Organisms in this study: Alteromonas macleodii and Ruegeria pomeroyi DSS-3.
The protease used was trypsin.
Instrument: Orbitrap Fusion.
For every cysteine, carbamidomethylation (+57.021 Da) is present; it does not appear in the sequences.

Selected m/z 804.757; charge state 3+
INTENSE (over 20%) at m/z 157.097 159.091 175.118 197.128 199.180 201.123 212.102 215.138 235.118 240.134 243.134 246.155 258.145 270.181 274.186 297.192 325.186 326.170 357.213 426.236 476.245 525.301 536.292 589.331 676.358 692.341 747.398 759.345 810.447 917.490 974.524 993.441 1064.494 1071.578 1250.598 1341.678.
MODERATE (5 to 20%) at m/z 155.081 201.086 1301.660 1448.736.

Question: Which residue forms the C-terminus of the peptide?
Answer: It is arginine (R).

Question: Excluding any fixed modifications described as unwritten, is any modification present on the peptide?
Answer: No.

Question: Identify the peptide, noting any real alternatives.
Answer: {"GVILEAPHFFTEPGGLASITEAR": "99%"}

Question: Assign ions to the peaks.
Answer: 1071.578 y11+; 747.398 y7+; 676.358 y6+; 175.118 y1+; 270.181 b3+; 536.292 y11++; 212.102 int. PGG; 246.155 y2+; 974.524 y10+; 235.118 int. PH; 1341.678 b12+; 325.186 int. PGGL; 476.245 y4+; 215.138 int. IT; 157.097 b2+; 243.134 int. LE; 201.123 int. SI; 589.331 y5+; 759.345 int. PHFFTE; 197.128 int. IT-H2O; 1448.736 y14+; 201.086 int. EA; 1301.660 y13+; 155.081 int. PG

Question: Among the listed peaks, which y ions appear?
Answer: y1, y2, y4, y5, y6, y7, y10, y11, y13 and y14.

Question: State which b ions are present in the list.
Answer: b2, b3 and b12.

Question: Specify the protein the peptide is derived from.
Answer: Hydrolase, putative (SPO3698, Q5LM66, Ruegeria pomeroyi), residues 130 to 152.

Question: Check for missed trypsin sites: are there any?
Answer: It has none.